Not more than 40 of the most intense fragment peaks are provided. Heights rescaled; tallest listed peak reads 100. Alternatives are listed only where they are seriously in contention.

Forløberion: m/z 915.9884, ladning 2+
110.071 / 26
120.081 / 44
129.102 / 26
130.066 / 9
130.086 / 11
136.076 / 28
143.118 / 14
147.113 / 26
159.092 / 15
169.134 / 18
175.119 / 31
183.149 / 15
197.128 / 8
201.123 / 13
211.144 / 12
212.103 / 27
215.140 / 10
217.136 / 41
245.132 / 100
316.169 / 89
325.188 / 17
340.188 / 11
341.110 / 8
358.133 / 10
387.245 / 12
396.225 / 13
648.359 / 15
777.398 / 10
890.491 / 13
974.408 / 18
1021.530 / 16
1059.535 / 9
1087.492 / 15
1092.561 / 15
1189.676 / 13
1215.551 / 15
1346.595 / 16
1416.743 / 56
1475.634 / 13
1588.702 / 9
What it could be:
#1 LMAVPNLAMLETVDSVK	99%
Mods: none | Matched intensity: 59% | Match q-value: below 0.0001 | From protein: Pyridoxal phosphate binding protein (G1TJW8)
Identified fragments: 147.113 = y1, 648.359 = y6, 777.398 = y7, 890.491 = y8, 1021.530 = y9, 1092.561 = y10, 1416.743 = y13, 245.132 = b2, 316.169 = b3, 129.102 = y1-H2O, 130.086 = y1-NH3, 217.136 = a2, 169.134 = internal VP-CO, 197.128 = internal VP, 201.123 = internal TV, 212.103 = internal PN, 325.188 = internal PNL, 396.225 = internal PNLA
Apparently also in the isolation window: FPLEMQIYC[+57.0215]FDVDR (2+), giving 175.119 = y1, 974.408 = y7, 1087.492 = y8, 1215.551 = y9, 1346.595 = y10, 1475.634 = y11

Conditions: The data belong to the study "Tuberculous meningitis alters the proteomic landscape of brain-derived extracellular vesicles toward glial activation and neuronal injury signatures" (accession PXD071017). Sample origin: Oryctolagus cuniculus. Conditions of this sample: material: brain-derived extracellular vesicles. Proteins were cut into peptides with trypsin. Spectra from Orbitrap Exploris 240.